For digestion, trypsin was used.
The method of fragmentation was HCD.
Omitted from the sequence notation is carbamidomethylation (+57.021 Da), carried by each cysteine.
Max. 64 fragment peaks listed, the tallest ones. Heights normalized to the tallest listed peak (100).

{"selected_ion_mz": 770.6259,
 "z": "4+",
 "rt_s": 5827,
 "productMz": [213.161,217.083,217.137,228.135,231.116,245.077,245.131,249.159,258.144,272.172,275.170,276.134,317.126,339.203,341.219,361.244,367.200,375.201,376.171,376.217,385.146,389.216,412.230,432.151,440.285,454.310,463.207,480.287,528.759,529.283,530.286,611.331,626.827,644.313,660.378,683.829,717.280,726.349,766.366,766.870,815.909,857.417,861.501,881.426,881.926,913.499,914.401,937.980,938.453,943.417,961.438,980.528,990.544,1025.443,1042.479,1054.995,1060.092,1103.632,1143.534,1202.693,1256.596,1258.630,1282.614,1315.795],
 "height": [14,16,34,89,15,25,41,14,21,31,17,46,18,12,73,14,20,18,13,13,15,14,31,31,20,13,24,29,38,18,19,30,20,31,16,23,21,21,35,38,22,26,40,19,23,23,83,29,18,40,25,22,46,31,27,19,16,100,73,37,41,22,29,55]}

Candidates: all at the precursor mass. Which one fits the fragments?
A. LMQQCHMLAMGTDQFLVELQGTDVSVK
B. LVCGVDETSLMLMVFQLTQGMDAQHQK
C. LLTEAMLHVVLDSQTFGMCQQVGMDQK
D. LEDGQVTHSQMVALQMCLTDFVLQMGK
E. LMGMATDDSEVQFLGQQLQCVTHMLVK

Chosen: B (LVCGVDETSLMLMVFQLTQGMDAQHQK). The counts of b and y ions that match are 2 for A, 16 for B, 1 for C, 0 for D and 1 for E.

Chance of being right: 99%
Ions assigned:
- y8, 914.401
- y10, 1143.534
- y11, 1256.596
- b9-18, 943.417
- y13^2 isotope, 766.870
- y13^2, 766.366
- y9-17, 1025.443
- y3, 412.230
- b6, 644.313
- y5, 611.331
- y16^2, 937.980
- y9, 1042.479
- b9, 961.438
- y12-18^2, 683.829
- y15^2 isotope, 881.926
- y14^2, 815.909
- y2-17, 258.144
- y6, 726.349
- y15^2, 881.426
- b5, 529.283
- internal-VFQ, 375.201
- y2, 275.170
- b2, 213.161
- internal-MLM, 376.171